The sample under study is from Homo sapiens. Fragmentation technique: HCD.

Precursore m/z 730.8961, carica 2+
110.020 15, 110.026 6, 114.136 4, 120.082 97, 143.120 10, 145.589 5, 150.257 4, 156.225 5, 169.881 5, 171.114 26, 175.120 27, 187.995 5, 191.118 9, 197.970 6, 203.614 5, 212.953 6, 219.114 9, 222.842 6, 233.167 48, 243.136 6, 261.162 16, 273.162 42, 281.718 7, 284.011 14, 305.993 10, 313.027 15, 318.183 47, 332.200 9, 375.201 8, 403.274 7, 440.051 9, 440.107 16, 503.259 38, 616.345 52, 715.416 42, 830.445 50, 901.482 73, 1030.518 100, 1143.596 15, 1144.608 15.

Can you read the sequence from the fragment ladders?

With a charge of 2+, the precursor at m/z 730.8961 amounts to 1459.778 Da as a neutral molecule.

y series from the C-terminal end, starting value H2O + H+ (19.018):
y1 175.120: +156.102 = R
y3 375.201: +200.081 = tentatively A + E, order unknown
y4 503.259: +128.058 = Q
y5 616.345: +113.086 = L/I
y6 715.416: +99.071 = V
y7 830.445: +115.029 = D
y8 901.482: +71.037 = A
y9 1030.518: +129.036 = E
y10 1143.596: +113.078 = L/I
MH+ exceeds the last y ion by 317.19, corresponding to an unassigned stretch

Take a proton (1.007) as the start and read the b series from the N-terminus:
b2 171.114: +170.107 = tentatively A + V, or G + L/I, order unknown
b3 318.183: +147.069 = F

From these steps alone: [gap 170.107]FLEADVLQ[gap 200.081]R. L stands for leucine or isoleucine, which have the same mass.

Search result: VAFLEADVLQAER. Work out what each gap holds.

170.107: VA, 170.106 by calculation
200.081: AE, 200.080 by calculation
Calculated mass 1459.767 Da; observed 1459.778 Da.

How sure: 99%
Peaks accounted for: 120.082 immonium F; 143.120 a2; 171.114 b2; 175.120 y1; 191.118 AF-CO internal; 219.114 AF internal; 233.167 FL-CO internal; 243.136 LE internal; 261.162 FL internal; 318.183 b3; 332.200 AFL internal; 375.201 y3; 503.259 y4; 616.345 y5; 715.416 y6; 830.445 y7; 901.482 y8; 1030.518 y9; 1143.596 y10; 1144.608 y10 M+1